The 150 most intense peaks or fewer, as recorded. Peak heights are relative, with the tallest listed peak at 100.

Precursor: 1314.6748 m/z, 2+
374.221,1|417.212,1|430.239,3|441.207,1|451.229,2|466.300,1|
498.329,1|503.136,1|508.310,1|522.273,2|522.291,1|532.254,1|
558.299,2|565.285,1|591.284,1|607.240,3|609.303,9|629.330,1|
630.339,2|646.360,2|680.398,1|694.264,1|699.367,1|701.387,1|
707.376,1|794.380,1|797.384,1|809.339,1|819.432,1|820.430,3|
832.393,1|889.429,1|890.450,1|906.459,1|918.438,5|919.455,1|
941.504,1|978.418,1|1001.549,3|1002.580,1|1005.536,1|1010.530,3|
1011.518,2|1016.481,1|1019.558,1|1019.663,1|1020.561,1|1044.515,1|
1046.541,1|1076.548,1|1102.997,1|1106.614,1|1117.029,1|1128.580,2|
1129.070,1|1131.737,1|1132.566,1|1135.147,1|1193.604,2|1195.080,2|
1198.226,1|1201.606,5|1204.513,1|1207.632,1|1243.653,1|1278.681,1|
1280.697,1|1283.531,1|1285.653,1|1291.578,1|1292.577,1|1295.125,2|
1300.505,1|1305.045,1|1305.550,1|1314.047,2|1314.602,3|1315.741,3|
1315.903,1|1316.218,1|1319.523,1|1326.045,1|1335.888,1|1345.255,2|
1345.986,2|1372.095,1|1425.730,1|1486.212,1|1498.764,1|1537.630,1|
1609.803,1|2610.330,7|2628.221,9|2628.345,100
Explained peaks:
430.239  y4
558.299  y5
629.330  y6
918.438  y9
1132.566  y11
1609.803  y16
1010.530  y20²⁺
522.273  b4
609.303  b5
819.432  b7
906.459  b8
1019.558  b9
1207.632  b11
1278.681  b12
1425.730  b13
591.284  b5-H2O
889.429  b8-NH3
1001.549  b9-H2O
2628.345  p
1020.561  b9 isotope
Peptide candidates:
1. NIFFSPLSISTAFATLSMAAQGPTR (90%)
Modified residues: none | Formula: C119H186N30O35S | Theoretical neutral mass: 2627.3418 Da | Mass error: -2.6 ppm | Precursor neutral mass: 2627.335 Da | Residues whose order the peaks leave open: N1-F4, P6-L7, S10-T11, T15-L16, S17-A19, G22-R25

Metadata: Peptides were generated by digestion with trypsin. The measurements were made on timsTOF Pro.